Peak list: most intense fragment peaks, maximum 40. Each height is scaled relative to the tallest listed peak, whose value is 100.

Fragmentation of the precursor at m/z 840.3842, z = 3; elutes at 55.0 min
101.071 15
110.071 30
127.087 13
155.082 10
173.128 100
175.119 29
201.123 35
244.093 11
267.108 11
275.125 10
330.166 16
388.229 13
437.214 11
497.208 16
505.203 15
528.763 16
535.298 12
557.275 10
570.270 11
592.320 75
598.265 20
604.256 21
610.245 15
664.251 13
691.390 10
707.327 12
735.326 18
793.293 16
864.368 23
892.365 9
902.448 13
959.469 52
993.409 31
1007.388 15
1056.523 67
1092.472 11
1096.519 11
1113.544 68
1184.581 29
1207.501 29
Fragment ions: 175.119 [y1+ +R] | 388.229 [y3+ +NV] | 535.298 [y4+ +F] | 592.320 [y5+ +G] | 691.390 [y6+ +V] | 902.448 [y8+ +D[Dehydrated]N] | 959.469 [y9+ +G] | 1056.523 [y10+ +P] | 528.763 [y10++] | 1113.544 [y11+ +G] | 557.275 [y11++] | 1184.581 [y12+ +A] | 201.123 [b2+ +TV] | 330.166 [b3+ +E] | 598.265 [b5+ +MH] | 735.326 [b6+ +H] | 864.368 [b7+ +E] | 993.409 [b8+ +E] | 497.208 [b8++] | 1092.472 [b9+ +V] | 1207.501 [b10+ +D] | 604.256 [b10++] | 1096.519 [y11-NH3+] | 173.128 [a2+] | 570.270 [a5+] | 707.327 [a6+] | 127.087 [int(GP-CO)] | 155.082 [int(GP)] | 244.093 [int(DQ)] | 267.108 [int(HE)] | 275.125 [int(HH)] | 101.071 [immonium Q] | 110.071 [immonium H]
Possible sequences: {"TVEMHHEEVDQAGPGD[Dehydrated]NVGFNVR": 0.85}
Modified residues: dehydration on D16
Backbone bonds with an ion: 18 of 22
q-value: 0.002
Precursor neutral mass: 2518.131 Da

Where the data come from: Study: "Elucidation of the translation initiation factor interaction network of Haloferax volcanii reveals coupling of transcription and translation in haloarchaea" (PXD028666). Species: Haloferax volcanii. Sample conditions: material: cytoplasmic extract, nickel affinity eluate; extract: His6-tag co-affinity isolation, tryptic digest. The proteins underwent trypsin digestion. Setup: LTQ Orbitrap Velos, HCD.